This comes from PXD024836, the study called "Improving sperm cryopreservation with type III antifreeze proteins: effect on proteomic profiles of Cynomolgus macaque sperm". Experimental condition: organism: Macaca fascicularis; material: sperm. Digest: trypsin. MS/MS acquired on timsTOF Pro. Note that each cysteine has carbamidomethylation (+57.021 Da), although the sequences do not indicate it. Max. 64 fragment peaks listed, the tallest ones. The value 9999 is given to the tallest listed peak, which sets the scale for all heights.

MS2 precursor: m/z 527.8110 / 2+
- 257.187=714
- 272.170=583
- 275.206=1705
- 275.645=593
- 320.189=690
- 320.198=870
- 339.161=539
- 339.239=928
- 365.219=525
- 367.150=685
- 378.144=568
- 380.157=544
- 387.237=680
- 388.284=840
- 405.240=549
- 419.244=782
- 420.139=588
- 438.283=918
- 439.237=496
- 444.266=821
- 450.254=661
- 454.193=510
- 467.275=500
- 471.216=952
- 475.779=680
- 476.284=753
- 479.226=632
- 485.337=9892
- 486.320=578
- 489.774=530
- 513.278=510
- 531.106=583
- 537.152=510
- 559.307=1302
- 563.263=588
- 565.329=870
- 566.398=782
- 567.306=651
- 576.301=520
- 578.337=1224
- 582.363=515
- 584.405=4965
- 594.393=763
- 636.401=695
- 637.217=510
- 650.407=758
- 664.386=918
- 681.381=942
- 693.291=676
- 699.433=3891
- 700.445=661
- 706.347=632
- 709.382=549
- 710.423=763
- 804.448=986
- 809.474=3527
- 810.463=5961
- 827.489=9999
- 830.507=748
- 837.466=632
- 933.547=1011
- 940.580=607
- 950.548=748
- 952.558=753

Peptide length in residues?
9 amino acid residues.

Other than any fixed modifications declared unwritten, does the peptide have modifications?
None to report.

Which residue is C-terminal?
Lysine [K].

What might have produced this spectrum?
#1 NIQDVPLKK - 99%

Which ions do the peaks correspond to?
275.206: y2, 339.161: b3-NH3, 388.284: y3, 405.240: y7-H2O^2+, 454.193: b4-NH3, 471.216: b4, 485.337: y4, 584.405: y5, 699.433: y6, 809.474: y7-H2O, 810.463: y7-NH3, 827.489: y7, 940.580: y8

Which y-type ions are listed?
y2, y3, y4, y5, y6, y7 and y8.

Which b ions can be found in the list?
b4.